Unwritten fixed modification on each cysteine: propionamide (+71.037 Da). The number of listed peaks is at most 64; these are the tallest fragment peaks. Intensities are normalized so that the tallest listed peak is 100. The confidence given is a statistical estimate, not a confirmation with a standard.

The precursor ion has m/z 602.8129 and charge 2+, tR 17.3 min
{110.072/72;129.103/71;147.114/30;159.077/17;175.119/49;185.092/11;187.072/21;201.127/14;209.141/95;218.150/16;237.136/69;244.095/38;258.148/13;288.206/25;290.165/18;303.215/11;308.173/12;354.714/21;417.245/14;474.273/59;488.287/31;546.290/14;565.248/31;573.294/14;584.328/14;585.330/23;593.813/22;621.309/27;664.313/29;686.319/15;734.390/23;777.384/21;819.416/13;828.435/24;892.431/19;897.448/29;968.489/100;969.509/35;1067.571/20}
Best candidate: HVAYLGMGTQK
How sure: 0.99
Modifications: none
Precursor error: +3.5 ppm
Share of listed intensity explained: 53%
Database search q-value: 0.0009
From protein: Replication restart protein PriA (priA, A0A1M6BQB5)
Position in protein: 486-496
Precursor neutral mass: 1203.611 Da
Stretches of unproven order: G6-Q10
Identified fragments:
110.072  H immonium
129.103  y(1)-18
147.114  y(1)
159.077  internal-GT
209.141  a(2)
237.136  b(2)
258.148  y(2)-17
290.165  b(3)-18
308.173  b(3)
584.328  b(5)
593.813  precursor-18^2
621.309  y(6)
734.390  y(7)
897.448  y(8)
968.489  y(9)
1067.571  y(10)

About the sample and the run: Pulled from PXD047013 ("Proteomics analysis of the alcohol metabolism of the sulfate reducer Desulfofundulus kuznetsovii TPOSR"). The sample under study is from Desulfofundulus sp. TPOSR. Enzyme used for proteolysis: trypsin. The peptide ions were fragmented by HCD; the mass spectrometer was Orbitrap Exploris 480.